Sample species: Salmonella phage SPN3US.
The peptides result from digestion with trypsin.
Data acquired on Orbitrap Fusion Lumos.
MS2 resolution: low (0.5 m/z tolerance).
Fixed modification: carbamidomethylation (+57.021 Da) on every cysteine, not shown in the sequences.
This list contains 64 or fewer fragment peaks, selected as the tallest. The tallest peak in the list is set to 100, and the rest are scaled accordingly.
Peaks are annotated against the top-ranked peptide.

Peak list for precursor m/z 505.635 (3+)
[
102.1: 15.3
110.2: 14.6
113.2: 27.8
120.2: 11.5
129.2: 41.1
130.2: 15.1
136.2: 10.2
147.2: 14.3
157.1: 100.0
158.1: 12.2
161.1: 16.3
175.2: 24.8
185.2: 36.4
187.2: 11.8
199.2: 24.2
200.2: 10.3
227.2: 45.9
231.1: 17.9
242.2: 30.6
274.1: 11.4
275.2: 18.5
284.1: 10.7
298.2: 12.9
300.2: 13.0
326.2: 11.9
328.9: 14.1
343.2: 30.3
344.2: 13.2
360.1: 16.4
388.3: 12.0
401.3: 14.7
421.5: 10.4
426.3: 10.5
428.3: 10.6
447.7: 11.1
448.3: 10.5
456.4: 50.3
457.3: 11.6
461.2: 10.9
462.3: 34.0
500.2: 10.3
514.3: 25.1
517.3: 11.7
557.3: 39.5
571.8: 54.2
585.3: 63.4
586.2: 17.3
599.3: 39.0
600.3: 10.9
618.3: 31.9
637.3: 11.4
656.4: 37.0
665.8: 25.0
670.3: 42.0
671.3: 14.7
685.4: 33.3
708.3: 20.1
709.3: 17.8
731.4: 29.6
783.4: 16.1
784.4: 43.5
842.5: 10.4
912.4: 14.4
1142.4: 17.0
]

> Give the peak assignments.
y(1): 147.2
y(2): 275.2
y(3): 388.3
y(4): 517.3
y(5): 618.3
y(6): 731.4
b(3): 343.2
b(4): 456.4
b(5): 585.3
b(6): 656.4
b(6) 2+: 328.9
b(7): 784.4
y(7)-NH3: 842.5
a(4): 428.3
a(5): 557.3
a(1) or y(1)-H2O: 129.2
b(4) iso1: 457.3
b(5) iso1: 586.2

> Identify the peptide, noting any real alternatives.
1. RSVLEAQLTELKK 99%

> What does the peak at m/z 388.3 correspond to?
You are looking at y(3) at m/z 388.3, which corresponds to the last 3 residues (LKK), charge 1+.

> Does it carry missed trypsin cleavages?
Yes, 2; the enzyme did not cut after R1 and K12.